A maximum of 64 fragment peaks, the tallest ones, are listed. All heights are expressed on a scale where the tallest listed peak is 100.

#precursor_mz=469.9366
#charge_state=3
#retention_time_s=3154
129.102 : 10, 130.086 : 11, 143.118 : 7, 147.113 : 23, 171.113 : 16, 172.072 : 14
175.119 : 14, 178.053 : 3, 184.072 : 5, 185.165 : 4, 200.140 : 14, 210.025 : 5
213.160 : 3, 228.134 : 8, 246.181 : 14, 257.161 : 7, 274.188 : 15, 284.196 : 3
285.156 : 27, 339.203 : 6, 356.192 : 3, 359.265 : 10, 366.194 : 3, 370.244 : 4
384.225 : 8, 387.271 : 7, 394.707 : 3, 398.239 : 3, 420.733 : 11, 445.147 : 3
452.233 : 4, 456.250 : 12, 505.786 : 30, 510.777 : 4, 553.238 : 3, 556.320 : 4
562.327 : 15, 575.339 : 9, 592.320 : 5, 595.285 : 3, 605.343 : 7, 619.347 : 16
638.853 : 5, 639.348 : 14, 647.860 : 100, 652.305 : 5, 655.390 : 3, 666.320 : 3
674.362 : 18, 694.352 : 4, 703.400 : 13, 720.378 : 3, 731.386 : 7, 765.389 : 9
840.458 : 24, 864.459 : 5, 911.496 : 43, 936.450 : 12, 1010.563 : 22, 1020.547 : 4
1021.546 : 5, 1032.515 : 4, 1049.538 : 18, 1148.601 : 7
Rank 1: IGNIVAHQTDIVK
P(correct): 0.99
Molecular formula: C62H106N18O19
Calculated monoisotopic mass: 1406.7882 Da
Matched intensity: 75%
Cleavages seen: 11 of 12
Source protein: Protein NO VEIN C-terminal domain-containing protein (cbdbA1489, A0A916KNB6)
Species: Dehalococcoides mccartyi
Neutral mass: 1406.788 Da
Stretches of unproven order: T9-D10
Peak labels: 129.102: y1-H2O; 130.086: y1-NH3; 143.118: a2; 147.113: y1; 171.113: b2; 172.072: int(GN); 185.165: int(IV-CO); 200.140: int(NI-CO); 213.160: int(IV); 228.134: int(NI); 246.181: y2; 257.161: a3; 284.196: int(IVA); 285.156: b3; 359.265: y3; 370.244: a4; 384.225: int(GNIV); 398.239: b4; 420.733: y7^2; 456.250: y8^2; 505.786: y9^2; 562.327: y10^2; 575.339: y5; 619.347: y11^2; 638.853: y12-H2O^2; 639.348: y12-NH3^2; 647.860: y12^2; 703.400: y6; 840.458: y7; 911.496: y8; 1010.563: y9; 1021.546: a10; 1032.515: b10-NH3; 1049.538: b10

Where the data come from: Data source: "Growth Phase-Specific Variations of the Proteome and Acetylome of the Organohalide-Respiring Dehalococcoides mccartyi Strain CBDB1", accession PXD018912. The origin of the sample is Dehalococcoides mccartyi CBDB1. Conditions of this sample: strain: CBDB1; material: cells; medium: carbonate-buffered synthetic medium with acetate, hydrogen and 1,2,3-trichlorobenzene. Peptides were generated by digestion with trypsin.